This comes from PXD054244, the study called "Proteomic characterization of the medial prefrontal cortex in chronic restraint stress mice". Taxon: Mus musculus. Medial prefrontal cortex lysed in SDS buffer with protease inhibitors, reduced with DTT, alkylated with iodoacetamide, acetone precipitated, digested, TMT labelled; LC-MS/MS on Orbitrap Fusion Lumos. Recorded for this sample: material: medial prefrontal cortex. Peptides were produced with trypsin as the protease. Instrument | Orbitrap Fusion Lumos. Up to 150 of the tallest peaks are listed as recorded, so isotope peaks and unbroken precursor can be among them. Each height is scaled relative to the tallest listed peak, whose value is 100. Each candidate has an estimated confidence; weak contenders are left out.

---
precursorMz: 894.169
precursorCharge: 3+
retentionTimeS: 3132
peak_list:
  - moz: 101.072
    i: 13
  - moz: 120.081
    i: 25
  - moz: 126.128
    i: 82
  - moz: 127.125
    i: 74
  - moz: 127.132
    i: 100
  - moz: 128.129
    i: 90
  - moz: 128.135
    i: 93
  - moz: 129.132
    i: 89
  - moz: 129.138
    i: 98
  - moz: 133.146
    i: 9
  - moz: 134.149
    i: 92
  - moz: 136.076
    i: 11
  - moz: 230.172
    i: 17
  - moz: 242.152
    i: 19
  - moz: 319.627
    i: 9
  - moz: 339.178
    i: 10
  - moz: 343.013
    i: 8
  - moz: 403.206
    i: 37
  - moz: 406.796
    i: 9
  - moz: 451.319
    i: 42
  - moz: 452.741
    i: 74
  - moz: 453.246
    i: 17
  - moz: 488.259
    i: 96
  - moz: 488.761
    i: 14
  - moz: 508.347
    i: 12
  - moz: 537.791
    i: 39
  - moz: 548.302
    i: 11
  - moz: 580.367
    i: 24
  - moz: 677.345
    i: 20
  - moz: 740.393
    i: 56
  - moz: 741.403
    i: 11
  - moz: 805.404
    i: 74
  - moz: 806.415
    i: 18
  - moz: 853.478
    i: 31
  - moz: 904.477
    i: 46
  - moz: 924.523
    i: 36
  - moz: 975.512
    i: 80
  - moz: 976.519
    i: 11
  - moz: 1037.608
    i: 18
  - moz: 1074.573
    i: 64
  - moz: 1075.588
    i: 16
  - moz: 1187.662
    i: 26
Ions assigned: 101.072 imm. Q; 126.128 reporter ion; 127.125 reporter ion; 127.132 reporter ion; 128.129 reporter ion; 128.135 reporter ion; 129.132 reporter ion; 129.138 reporter ion; 133.146 reporter ion; 134.149 reporter ion; 242.152 int. IQ; 451.319 y1; 548.302 b2; 580.367 y2; 677.345 b3; 740.393 y3; 741.403 y3 13C; 805.404 b4; 853.478 y4; 904.477 b5; 924.523 y5; 975.512 b6; 976.519 b6 13C; 1037.608 y6; 1074.573 b7; 1187.662 b8
Peptide call: (tmtpro)-NEEQVAVIQAGTVLALC(cam)EK(tmtpro), 0.99
Modifications: a TMTpro tag on the N-terminus, carbamidomethylation on C17 and a TMTpro tag on K19 | Chemical formula: C104[13C]14H200N26[15N]4O37S | Monoisotopic mass: 2679.4762 Da | Explained intensity: 76% | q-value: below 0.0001 | Source protein: Janus kinase and microtubule interacting protein 1 (Jakmip1, D3Z4U5) | Protein positions: 658-676 | Protein's organism: Mus musculus | Neutral mass: 2679.485 Da